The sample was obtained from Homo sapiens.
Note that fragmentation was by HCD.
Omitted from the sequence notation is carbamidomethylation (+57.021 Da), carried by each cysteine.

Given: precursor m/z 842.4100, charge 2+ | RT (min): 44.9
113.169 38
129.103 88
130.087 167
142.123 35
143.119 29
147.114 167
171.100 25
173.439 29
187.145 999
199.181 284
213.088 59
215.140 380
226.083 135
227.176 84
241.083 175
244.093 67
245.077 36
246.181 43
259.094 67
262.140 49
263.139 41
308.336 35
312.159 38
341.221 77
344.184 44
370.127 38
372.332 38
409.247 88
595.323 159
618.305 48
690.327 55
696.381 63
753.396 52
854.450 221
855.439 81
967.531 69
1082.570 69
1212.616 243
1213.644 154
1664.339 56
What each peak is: 147.114 y1 | 246.181 y2 | 409.247 y3 | 595.323 y4 | 696.381 y5 | 753.396 y6 | 854.450 y7 | 967.531 y8 | 1082.570 y9 | 215.140 b2 | 344.184 b3 | 129.103 y1-H2O | 130.087 y1-NH3 | 187.145 a2 | 241.083 internal-EE-H2O | 245.077 internal-ED | 259.094 internal-EE | 263.139 internal-YV
First choice: TLEEEDITGTWYVK (firm, 99%)
Calculated monoisotopic mass: 1682.8039 Da; Backbone bonds with an ion: 11 of 13; Order not shown by the fragments: T1-L2